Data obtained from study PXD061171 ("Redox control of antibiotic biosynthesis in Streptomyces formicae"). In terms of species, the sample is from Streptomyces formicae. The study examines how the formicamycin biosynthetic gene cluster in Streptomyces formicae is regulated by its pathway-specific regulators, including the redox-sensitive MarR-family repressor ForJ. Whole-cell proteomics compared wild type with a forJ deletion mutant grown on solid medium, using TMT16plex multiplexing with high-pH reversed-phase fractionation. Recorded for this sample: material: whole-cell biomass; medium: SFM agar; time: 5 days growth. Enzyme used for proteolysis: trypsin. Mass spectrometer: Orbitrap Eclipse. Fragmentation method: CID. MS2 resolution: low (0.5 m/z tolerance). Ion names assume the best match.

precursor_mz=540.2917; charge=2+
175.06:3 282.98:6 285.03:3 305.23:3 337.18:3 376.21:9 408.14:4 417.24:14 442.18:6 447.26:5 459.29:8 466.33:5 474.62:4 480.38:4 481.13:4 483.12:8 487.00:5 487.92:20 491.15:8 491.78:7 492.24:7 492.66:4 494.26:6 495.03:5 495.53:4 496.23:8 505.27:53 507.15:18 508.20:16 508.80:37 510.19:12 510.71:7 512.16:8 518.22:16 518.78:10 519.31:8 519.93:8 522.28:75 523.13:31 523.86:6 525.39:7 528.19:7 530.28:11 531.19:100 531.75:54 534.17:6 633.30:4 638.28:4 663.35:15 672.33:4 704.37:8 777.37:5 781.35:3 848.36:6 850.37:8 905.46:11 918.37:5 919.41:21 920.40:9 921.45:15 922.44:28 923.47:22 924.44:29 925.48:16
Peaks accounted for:
m/z 175.06: y1
m/z 376.21: b1
m/z 417.24: y4
m/z 447.26: b2
m/z 528.19: y5-H2O
m/z 531.19: parent-H2O^2
m/z 534.17: b3
m/z 633.30: y6
m/z 663.35: b4
m/z 704.37: y7
m/z 777.37: b5
m/z 848.36: b6
m/z 905.46: b7
Proposed sequence: (+304.21)-AASENAGR
Reliability: high
Chemical formula: C37[13C]7H75N13[15N]2O16; Calculated monoisotopic mass: 1078.5692 Da; Matched intensity: 22%; Protein: Transcriptional regulator, TetR family (KY5_2280c, A0A291Q6X3); Position in protein: 77-84; Species: Streptomyces formicae; Precursor neutral mass: 1078.569 Da